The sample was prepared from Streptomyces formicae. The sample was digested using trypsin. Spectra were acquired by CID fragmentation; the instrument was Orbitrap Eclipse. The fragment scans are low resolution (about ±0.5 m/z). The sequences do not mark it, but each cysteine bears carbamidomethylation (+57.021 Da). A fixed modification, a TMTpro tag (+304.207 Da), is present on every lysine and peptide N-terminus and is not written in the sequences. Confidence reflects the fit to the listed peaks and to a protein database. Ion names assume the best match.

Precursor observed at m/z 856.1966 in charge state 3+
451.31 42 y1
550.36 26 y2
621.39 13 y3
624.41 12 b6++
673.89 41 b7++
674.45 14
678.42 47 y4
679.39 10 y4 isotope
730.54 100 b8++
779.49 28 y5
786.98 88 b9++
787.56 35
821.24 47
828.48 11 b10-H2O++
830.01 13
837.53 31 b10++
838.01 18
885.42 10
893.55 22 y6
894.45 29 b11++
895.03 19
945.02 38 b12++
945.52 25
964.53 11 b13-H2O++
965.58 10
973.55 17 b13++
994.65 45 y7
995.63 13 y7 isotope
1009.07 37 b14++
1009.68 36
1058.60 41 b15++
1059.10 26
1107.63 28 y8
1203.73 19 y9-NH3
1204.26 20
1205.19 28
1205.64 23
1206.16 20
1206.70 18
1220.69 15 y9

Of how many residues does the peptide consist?
16 amino acid residues.

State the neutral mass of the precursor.
M = (m/z − 1.00728) × 3 = 2565.568 Da.

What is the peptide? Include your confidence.
DIKPANVIITNTGAVK
Assignment confidence: 0.99

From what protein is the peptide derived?
non-specific serine/threonine protein kinase (KY5_4130, A0A291QC53), residues 165 to 180.